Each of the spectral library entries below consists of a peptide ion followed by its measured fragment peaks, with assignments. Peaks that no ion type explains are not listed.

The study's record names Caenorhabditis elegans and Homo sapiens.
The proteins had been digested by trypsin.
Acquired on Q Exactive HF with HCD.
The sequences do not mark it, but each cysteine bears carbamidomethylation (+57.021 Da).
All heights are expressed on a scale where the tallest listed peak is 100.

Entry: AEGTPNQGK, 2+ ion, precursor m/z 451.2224
70.0650 60 immonium P
74.0601 9 immonium T
84.0442 32 immonium E-H2O
84.0805 41 immonium K-NH3
101.0705 14 immonium Q
102.0546 37 immonium E
129.1018 35 y1-H2O+
130.0860 16 y1-NH3+
147.1124 18 y1+
173.0916 100 a2+
201.0865 49 b2+
204.1333 9 y2+
240.0971 12 b3-H2O+
258.1068 5 b3+
315.1658 8 y3-NH3+
332.1924 11 y3+
340.1587 6 int. PNQ
397.1799 6 int. PNQG
446.2333 6 y4+
526.2618 5 y5-NH3+
543.2882 43 y5+
683.3451 7 y7-H2O+
701.3553 14 y7+
Probability correct: 99%

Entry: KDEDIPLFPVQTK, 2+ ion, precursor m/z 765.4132
120.0806 31 immonium F
129.1019 73 y1-H2O+
130.0861 22 y1-NH3+
147.1125 31 y1+
169.1333 20 int. PV-CO
197.1278 14 int. PV
226.1183 34 b2-H2O+
227.1024 11 b2-NH3+
244.1281 28 b2+
248.1594 22 y2+
325.1866 31 int. PVQ
358.2118 22 y3-H2O+
359.1913 15 y3-NH3+
360.1040 16 int. DED
373.1717 19 b3+
376.2195 13 y3+
470.1854 14 b4-H2O+
471.1727 12 b4-NH3+
488.1982 44 b4+
554.3289 12 y5-H2O+
572.3389 95 y5+
601.2792 35 b5+
702.3766 12 y6-NH3+
719.4038 22 y6+
929.5448 100 y8+
958.4994 16 b8+
1042.6221 12 y9+
Probability correct: 99%

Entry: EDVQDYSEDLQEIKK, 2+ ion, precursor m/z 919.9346
129.1018 48 y1-H2O+
130.0856 16 y1-NH3+
136.0752 15 immonium Y
147.1125 23 y1+
217.0811 12 a2+
227.0654 40 b2-H2O+
228.1327 28 int. VQ
242.1850 10 int. IK
244.0921 43 int. QD
245.0758 100 b2+
257.1970 7 y2-H2O+
258.1076 11 int. QE
275.2064 37 y2+
316.1487 7 a3+
326.1340 44 b3-H2O+
332.1071 10 int. SED
343.1596 43 int. DVQ
344.1446 17 b3+
371.1885 8 int. LQE
388.2902 19 y3+
407.1545 7 int. QDY
454.1888 8 b4-H2O+
472.2005 6 b4+
486.2181 9 int. EDLQ
517.3326 21 y4+
569.2175 26 b5-H2O+
628.3665 8 y5-NH3+
645.3940 17 y5+
739.8436 19 y12-NH3++
758.4804 34 y6+
873.5014 25 y7+
1002.5434 21 y8+
1089.5791 63 y9+
1252.6377 43 y10+
1367.6620 59 y11+
1478.6995 15 y12-NH3+
1495.7107 16 y12+
Probability correct: 99%